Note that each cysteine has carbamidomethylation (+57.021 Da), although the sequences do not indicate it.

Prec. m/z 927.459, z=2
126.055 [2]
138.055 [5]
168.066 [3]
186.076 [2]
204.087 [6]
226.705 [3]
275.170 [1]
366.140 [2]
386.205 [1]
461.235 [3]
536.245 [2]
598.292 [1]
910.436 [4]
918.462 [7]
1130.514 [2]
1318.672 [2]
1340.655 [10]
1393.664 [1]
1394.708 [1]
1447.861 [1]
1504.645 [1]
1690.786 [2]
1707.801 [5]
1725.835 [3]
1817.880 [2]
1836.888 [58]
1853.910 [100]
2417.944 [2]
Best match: QSVAQPLGPENLHGEQK with a sodium ion in place of a proton (+21.982 Da); the site is not settled (very likely, 90%)
Protein: Ubiquitin carboxyl-terminal hydrolase 20 (USP20, Q9Y2K6) | Precursor neutral mass: 1852.903 Da
Matched peaks: 275.170 = y2, 386.205 = b4, 461.235 = y4, 598.292 = y5, 918.462 = parent-18^2+, 1130.514 = y10, 1340.655 = y12, 1393.664 = b13, 1690.786 = b16-17, 1707.801 = b16, 1725.835 = y16, 1853.910 = parent

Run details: The sample was prepared from Homo sapiens. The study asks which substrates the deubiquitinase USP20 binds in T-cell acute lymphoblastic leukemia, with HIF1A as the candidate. Recorded for this sample: material: cell lysate immunoprecipitate; genotype: USP20-Flag overexpression; treatment: anti-Flag (USP20-Flag) pull-down. Digestion of the proteins employed trypsin. Run on Orbitrap Exploris 480. These are deconvoluted peaks, so an ion of higher charge, the precursor included, can appear at its 1+ m/z.